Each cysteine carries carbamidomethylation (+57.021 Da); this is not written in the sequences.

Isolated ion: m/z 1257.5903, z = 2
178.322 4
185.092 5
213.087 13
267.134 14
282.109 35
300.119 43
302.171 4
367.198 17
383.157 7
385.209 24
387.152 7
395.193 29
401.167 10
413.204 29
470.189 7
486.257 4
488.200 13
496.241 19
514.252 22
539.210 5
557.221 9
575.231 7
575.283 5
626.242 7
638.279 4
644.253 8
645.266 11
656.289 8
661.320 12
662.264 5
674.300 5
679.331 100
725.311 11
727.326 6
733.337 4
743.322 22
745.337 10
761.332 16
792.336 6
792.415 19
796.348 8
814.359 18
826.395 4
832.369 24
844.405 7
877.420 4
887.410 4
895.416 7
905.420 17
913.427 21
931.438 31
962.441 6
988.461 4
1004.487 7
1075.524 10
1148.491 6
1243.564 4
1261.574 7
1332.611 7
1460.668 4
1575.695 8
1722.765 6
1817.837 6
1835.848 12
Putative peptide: SPSDTSSVAVGCLAQDFLPDSITF 99%
Modifications: only the fixed ones | Calculated mass: 2513.1632 Da | Share of listed intensity explained: 69% | Backbone bonds with an ion: 17 of 23 | Termini: one end was not made by the enzyme
Ions assigned:
- 267.13: y2 +TF
- 679.33: y6
- 792.42: y7 +L
- 185.09: b2 +SP
- 387.15: b4 +SD
- 488.20: b5 +T
- 575.23: b6 +S
- 662.26: b7 +S
- 761.33: b8 +V
- 832.37: b9 +A
- 931.44: b10 +V
- 988.46: b11 +G
- 1148.49: b12 +C
- 1261.57: b13 +L
- 1332.61: b14 +A
- 1460.67: b15 +Q
- 1575.70: b16 +D
- 1722.77: b17 +F
- 1835.85: b18 +L
- 661.32: y6-H2O
- 470.19: b5-H2O
- 557.22: b6-H2O
- 644.25: b7-H2O
- 743.32: b8-H2O
- 814.36: b9-H2O
- 913.43: b10-H2O
- 1243.56: b13-H2O
- 1817.84: b18-H2O
- 733.34: a8
- 213.09: int(PD)
- 282.11: int(PSD-H2O)
- 300.12: int(PSD)
- 302.17: int(SIT)
- 401.17: int(PSDT)
- 413.20: int(LPDS)
- 514.25: int(PDSIT)

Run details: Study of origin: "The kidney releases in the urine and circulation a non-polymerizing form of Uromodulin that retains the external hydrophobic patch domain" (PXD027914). The sample analysed here came from Homo sapiens. Experimental condition: method: Orbitrap Fusion Lumos, chymotrypsin digest, EThcD. Protease: chymotrypsin. For these spectra the fragmentation method was HCD.